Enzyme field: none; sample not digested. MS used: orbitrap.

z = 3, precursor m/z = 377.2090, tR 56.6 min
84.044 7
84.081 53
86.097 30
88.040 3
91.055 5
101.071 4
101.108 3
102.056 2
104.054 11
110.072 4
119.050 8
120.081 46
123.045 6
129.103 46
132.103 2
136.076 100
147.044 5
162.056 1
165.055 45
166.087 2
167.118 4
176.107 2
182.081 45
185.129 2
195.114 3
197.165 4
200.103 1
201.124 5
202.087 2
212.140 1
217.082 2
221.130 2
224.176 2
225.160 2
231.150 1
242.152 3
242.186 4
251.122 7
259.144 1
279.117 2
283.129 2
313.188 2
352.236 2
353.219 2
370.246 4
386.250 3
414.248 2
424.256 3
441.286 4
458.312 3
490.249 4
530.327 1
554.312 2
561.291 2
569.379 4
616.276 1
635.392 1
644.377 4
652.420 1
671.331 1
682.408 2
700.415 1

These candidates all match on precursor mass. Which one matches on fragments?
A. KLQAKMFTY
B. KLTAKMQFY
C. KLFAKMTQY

Choose A, KLQAKMFTY. Matched b and y ions stand at 7 for A, 2 for B and 2 for C.

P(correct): 0.99
Annotation:
imm. Y	136.076
imm. K-NH3	84.081
imm. F	120.081
y1	182.081
imm. L/I	86.097
imm. M	104.054
imm. Q-NH3	84.044
internal-MF-CO	251.122
b4	441.286
b5	569.379
imm. Q	101.071
b2	242.186
b3	370.246
internal-LQ	242.152
a1	101.108
b4-NH3	424.256
y2	283.129
b3-H2O	352.236
internal-MF	279.117
b2-H2O	224.176
internal-LQA	313.188
b6-H2O	682.408
b3-NH3	353.219
b2-NH3	225.160
b6	700.415
internal-QA	200.103
y5-H2O	671.331
b4-H2O^2+	212.140